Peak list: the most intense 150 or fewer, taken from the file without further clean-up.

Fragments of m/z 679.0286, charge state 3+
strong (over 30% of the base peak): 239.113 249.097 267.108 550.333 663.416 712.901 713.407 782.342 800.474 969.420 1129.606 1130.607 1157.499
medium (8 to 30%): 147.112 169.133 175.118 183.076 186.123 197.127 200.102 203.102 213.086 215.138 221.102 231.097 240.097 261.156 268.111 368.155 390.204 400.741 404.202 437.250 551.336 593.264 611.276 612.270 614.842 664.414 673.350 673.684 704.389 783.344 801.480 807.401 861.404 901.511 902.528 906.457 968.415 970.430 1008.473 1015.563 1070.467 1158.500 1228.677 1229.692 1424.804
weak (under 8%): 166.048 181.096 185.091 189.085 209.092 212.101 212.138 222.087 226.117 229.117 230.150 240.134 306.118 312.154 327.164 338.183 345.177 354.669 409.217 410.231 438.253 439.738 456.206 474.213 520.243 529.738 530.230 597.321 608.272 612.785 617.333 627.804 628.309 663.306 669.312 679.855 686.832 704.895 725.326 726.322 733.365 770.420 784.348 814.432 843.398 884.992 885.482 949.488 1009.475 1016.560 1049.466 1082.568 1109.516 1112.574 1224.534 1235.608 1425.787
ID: HETKDPVVNNTHIIVYR [almost certain, 99%]
Elemental formula: C90H143N27O27; Theoretical neutral mass: 2034.0647 Da; Error: -0.3 ppm; Intensity explained: 61%; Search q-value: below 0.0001; Measured neutral mass: 2034.064 Da
What each peak is: 267.108 -> b2 | 550.333 -> y4 | 1129.606 -> y9 | 663.416 -> y5 | 800.474 -> y6 | 712.901 -> y12++ | 239.113 -> a2 | 249.097 -> b2-H2O | 713.407 -> y12++ isotope | 1130.607 -> y9 isotope | 175.118 -> y1 | 1228.677 -> y10 | 801.480 -> y6 isotope | 593.264 -> b5-H2O | 611.276 -> b5 | 1015.563 -> y8 | 437.250 -> y3 | 673.684 -> prec-NH3+++ isotope | 169.133 -> int(PV-CO) | 197.127 -> int(PV) | 1424.804 -> y12 | 664.414 -> y5 isotope | 704.389 -> y12-NH3++ | 673.350 -> prec-NH3+++ | 551.336 -> y4 isotope | 268.111 -> b2 isotope | 213.086 -> int(DP) | 404.202 -> b7++ | 614.842 -> y10++ | 400.741 -> y6++ | 203.102 -> int(ET-CO) | 231.097 -> int(ET) | 906.457 -> b8 | 368.155 -> b3 | 807.401 -> b7 | 1016.560 -> y8 isotope | 338.183 -> y2 | 354.669 -> b6++ | 1235.608 -> b11 | 770.420 -> y13++ | 686.832 -> b12++ | 312.154 -> int(DPV) | 1112.574 -> y9-NH3 | 345.177 -> int(TKD) | 884.992 -> y15++ | 704.895 -> y12-NH3++ isotope | 212.138 -> int(TK-H2O) | 185.091 -> int(DP-CO) | 438.253 -> y3 isotope | 230.150 -> int(TK) | 327.164 -> int(TKD-H2O)

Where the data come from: The sample is from Saccharomyces cerevisiae. Yeast grown in YPD to mid-log phase and lysed by cryogrinding with NEM. Lysate was native or urea-denatured, then pulled down with OtUBD or control resin and eluted with glycine pH 2.5. Proteins were MMTS-alkylated, trypsin-digested and analysed by LC-MS/MS on a Q Exactive. Recorded for this sample: material: whole cell lysate, affinity pulldown eluate; medium: YPD; time: mid-exponential phase. The proteins were cleaved with trypsin. Note that the instrument was Q Exactive.